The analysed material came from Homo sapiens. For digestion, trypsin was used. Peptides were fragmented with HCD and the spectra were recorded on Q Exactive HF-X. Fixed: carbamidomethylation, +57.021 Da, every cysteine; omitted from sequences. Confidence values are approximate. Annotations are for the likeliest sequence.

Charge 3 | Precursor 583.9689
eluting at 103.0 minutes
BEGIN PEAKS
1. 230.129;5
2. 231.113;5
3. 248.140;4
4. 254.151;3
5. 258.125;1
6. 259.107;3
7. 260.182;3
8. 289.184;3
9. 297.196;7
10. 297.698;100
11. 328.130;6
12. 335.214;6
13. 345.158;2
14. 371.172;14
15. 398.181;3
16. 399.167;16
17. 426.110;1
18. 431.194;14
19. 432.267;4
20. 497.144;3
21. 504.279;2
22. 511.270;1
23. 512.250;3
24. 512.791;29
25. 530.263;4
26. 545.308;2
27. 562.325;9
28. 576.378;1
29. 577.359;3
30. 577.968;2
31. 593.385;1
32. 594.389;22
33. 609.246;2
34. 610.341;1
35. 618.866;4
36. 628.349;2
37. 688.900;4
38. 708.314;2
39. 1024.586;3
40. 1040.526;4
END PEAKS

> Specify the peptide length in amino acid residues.
15 amino acid residues.

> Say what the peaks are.
y3 +PGR[+6.0201] 335.214, y5 +PR[+6.0201] 594.389, y5^2 297.698, y9^2 512.791, y10^2 +V 562.325, y11^2 +L 618.866, y5-17 577.359, y5-17^2 289.184, y9-17^2 504.279, y13-98^2 688.900, b2-18 258.125, b2-17 259.107, b3-98 345.158, b3-17 426.110, b4-17 497.144, b5-18 609.246, b6-98 628.349, b6-18 708.314, a2 248.140, p-18^3 577.968, internal PR[+6.0201] 260.182, internal PAFD 431.194

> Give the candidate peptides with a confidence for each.
QFS[+79.9663]ALVPAFDPR[+6.0201]PGR[+6.0201]
Assignment confidence: confident
Other contenders: none

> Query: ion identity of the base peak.
Peak m/z 297.698 -> y5^2: the last 5 residues (PRPGR), charge 2+.